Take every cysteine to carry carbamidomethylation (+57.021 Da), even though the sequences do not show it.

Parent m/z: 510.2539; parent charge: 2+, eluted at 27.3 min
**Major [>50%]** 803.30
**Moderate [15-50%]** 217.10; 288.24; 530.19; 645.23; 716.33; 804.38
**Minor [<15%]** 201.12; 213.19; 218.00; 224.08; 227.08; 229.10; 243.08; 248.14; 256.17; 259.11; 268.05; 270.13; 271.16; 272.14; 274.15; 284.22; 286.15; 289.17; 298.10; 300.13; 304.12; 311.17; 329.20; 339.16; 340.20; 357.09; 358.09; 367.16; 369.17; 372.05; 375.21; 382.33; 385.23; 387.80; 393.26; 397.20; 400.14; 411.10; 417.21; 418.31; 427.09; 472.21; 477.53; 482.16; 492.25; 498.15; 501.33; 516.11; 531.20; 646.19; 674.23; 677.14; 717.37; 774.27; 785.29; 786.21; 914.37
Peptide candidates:
* SESADLELR (0.99)
Modifications: none | Formula: C41H70N12O18 | Calculated mass: 1018.4931 Da | Mass error: +0.1 ppm | Cleavages seen: 6 of 8 | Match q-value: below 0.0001 | Protein: Uncharacterized isomerase YfhB (yfhB, O31570) | Location: 54-62 | Protein's organism: Bacillus subtilis | Precursor neutral mass: 1018.493 Da
Ions assigned: 217.10 b2, 270.13 y2-H2O, 271.16 y2-NH3, 286.15 b3-H2O, 288.24 y2, 304.12 b3, 357.09 b4-H2O, 375.21 b4, 400.14 y3-NH3, 417.21 y3, 418.31 y3 M+1, 472.21 b5-H2O, 530.19 y4, 531.20 y4 M+1, 645.23 y5, 646.19 y5 M+1, 716.33 y6, 717.37 y6 M+1, 785.29 y7-H2O, 803.30 y7, 804.38 y7 M+1, 914.37 y8-H2O

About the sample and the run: The sample originates from Bacillus subtilis subsp. subtilis NCIB 3610 = ATCC 6051 = DSM 10. Sample conditions: strain: NCIB 3610; material: pellicle biofilm cells; time: 28 h. The protease here was trypsin. Acquired with HCD fragmentation. MS2 resolution: low (0.5 m/z tolerance).